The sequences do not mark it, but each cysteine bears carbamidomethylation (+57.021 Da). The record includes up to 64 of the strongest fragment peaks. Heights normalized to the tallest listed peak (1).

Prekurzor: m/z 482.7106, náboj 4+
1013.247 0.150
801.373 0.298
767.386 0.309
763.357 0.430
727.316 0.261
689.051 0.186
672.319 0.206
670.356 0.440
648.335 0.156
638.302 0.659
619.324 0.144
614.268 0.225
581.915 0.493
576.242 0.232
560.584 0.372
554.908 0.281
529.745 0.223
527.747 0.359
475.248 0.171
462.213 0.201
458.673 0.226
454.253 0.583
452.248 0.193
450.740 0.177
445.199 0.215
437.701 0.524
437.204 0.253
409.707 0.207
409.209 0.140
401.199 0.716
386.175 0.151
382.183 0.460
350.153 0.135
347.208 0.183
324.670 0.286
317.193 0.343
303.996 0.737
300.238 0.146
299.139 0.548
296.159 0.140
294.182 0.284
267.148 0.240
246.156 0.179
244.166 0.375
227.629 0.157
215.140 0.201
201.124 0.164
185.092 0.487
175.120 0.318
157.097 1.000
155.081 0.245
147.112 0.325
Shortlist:
1. SPPGLCN(deam)M(ox)YQDGHHAAR (0.55)
2. SPP(ox)GLCN(deam)MYQDGHHAAR (0.40)
The site of the modification is ambiguous.
From protein: Myelin basic protein (MBP, A0ABI0P6E6)
Position in protein: 74-90
Protein's organism: Bos taurus
Neutral mass: 1926.813 Da
Assignments (first sequence):
155.081	PG internal
157.097	a2
175.120	y1
185.092	b2
227.629	y4²⁺
246.156	y2
296.159	y5²⁺
317.193	y3
324.670	y6²⁺
382.183	y7²⁺
437.204	y8-H2O²⁺
437.701	y8-NH3²⁺
452.248	b5
454.253	y4
527.747	y9²⁺
581.915	y15³⁺
614.268	y16³⁺
648.335	y6
727.316	b7
763.357	y7

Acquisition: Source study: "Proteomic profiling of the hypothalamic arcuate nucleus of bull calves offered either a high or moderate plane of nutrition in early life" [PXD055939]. The sample was taken from Bos taurus. Recorded for this sample: material: hypothalamic arcuate nucleus. The peptides result from digestion with trypsin. The measurements used Q Exactive HF as the mass spectrometer and HCD for fragmentation.